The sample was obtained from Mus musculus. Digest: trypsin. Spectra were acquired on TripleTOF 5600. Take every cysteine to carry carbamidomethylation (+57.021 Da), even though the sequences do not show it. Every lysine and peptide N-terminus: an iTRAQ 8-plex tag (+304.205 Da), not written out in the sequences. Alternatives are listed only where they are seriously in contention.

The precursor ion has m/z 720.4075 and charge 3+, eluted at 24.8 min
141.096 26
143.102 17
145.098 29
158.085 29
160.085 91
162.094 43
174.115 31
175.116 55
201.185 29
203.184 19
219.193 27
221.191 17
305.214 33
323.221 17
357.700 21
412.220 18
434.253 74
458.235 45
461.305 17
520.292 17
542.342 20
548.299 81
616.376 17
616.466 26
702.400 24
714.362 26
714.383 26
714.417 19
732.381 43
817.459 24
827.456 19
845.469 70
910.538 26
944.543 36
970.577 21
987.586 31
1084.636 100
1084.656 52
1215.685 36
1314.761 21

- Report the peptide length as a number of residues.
  14 residues in total.

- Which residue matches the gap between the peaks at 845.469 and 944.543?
  The spacing of 99.074 matches valine (V), whose residue mass is 99.068.

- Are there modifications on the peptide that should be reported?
  No.

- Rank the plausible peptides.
  ENPSLVMPPKPADR, 0.99

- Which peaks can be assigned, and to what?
  1084.636 (y7) | 548.299 (b2) | 434.253 (b1) | 845.469 (b5) | 175.116 (y1) | 458.235 (y4) | 732.381 (b4) | 944.543 (b6) | 1215.685 (y8) | 305.214 (tag ion) | 987.586 (y6) | 714.383 (b4-H2O) | 970.577 (y6-NH3) | 1314.761 (y9) | 827.456 (b5-H2O) | 714.417 (y10++) | 412.220 (int. NPSL)

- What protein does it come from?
  Protein flightless-1 homolog (Flii, Q9JJ28), residues 372 to 385.

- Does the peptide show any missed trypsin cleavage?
  No.

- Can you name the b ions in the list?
  b1, b2, b4, b5 and b6.

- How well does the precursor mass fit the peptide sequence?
  The error is -1.1 ppm relative to the theoretical m/z of 720.4083.